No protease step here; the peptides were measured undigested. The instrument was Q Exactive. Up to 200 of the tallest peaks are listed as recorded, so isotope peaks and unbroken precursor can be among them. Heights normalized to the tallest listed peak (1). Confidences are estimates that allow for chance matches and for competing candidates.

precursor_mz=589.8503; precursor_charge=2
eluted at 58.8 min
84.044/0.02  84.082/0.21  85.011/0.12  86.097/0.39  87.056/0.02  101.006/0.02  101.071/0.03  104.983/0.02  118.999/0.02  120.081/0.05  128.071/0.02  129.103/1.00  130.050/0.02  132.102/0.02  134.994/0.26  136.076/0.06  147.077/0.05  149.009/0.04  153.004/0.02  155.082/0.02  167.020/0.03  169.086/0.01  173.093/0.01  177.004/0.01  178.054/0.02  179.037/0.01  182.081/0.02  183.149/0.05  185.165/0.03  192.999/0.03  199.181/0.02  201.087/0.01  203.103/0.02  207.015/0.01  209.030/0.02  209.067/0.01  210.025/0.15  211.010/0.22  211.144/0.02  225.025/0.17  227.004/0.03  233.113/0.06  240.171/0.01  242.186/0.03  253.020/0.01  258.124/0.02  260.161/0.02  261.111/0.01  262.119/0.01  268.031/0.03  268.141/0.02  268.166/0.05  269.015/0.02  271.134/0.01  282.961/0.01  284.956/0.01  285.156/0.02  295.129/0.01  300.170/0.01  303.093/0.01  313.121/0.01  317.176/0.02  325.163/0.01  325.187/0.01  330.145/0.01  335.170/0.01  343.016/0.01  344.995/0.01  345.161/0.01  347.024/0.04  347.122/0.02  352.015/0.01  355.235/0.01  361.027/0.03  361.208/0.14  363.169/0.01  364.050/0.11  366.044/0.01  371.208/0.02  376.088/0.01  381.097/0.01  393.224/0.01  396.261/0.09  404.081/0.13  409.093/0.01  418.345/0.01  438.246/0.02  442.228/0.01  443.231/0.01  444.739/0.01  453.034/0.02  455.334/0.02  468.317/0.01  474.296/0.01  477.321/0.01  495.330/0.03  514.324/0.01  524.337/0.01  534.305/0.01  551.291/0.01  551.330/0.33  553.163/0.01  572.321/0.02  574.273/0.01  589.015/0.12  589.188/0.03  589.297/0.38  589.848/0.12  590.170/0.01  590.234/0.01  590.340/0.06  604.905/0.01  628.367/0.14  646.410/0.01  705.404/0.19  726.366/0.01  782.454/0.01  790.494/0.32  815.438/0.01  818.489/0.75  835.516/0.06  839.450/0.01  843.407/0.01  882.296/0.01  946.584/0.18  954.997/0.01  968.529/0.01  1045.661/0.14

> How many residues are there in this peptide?
A total of 11 residues.

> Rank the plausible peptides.
* [Gln->pyro-Glu]-QRGIIPGIKVD, probability 99%

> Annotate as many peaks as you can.
233.113: y2
361.208: y3
474.296: y4
628.367: y6
268.141: b2
325.163: b3
438.246: b4
551.330: b5
705.404: b7
818.489: b8
946.584: b9
1045.661: b10
534.305: b5-NH3
514.324: b10-H2O^2
84.044: a1
790.494: a8
589.848: parent^2
268.166: internal IPG
396.261: internal PGIK
495.330: internal PGIKV
84.082: immonium K-NH3
86.097: immonium L/I
101.071: immonium Q

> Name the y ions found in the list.
y2, y3, y4 and y6.

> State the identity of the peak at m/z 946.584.
m/z 946.584 = b9; the first 9 residues (QRGIIPGIK), charge 1+.

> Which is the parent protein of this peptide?
Fructose-bisphosphate aldolase (GEV33_013695, A0A8J6LDK0), residues 423 to 433.

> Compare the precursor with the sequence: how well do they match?
Calculated m/z: 589.8482; error: +3.5 ppm.